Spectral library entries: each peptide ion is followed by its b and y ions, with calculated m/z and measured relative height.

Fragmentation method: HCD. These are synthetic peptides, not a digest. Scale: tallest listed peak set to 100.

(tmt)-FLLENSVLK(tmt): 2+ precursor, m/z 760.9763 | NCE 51
376.276:20 "y1+"
377.239:100 "b1+"
489.360:13 "y2+"
490.323:48 "b2+"
588.428:2 "y3+"
603.407:17 "b3+"
675.460:2 "y4+"
732.449:13 "b4+"
846.492:7 "b5+"
933.524:2 "b6+"

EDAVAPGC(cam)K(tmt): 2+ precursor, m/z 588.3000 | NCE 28
245.077:3 "b2+"
316.114:20 "b3+"
345.694:32 "y4++"
376.276:3 "y1+"
381.212:21 "y5++"
415.182:14 "b4+"
430.747:1 "y6++"
486.219:14 "b5+"
536.306:2 "y2+"
593.328:4 "y3+"
690.381:100 "y4+"
761.418:30 "y5+"
860.486:3 "y6+"

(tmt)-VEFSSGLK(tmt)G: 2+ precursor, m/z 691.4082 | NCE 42
329.239:77 "b1+"
433.297:54 "y2+"
458.281:100 "b2+"
546.381:13 "y3+"
603.403:24 "y4+"
605.350:27 "b3+"
653.892:4 "b8++"
690.435:21 "y5+"
692.382:32 "b4+"
777.467:22 "y6+"
779.414:14 "b5+"
836.435:25 "b6+"
924.535:15 "y7+"
949.519:12 "b7+"
1053.578:14 "y8+"

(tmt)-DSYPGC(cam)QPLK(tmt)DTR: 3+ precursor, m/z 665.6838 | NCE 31
175.119:5 "y1+"
276.167:77 "y2+"
345.197:5 "b1+"
391.194:1 "y3+"
432.229:4 "b2+"
479.798:4 "y6++"
543.827:1 "y7++"
595.292:15 "b3+"
623.842:1 "y8++"
700.880:9 "y10++"
749.367:4 "b5+"
782.411:2 "y11++"
802.929:2 "b10++"
825.927:7 "y12++"
860.442:100 "b11++"
909.397:4 "b6+"
910.966:6 "b12++"
958.588:6 "y6+"
1037.456:4 "b7+"
1400.752:1 "y10+"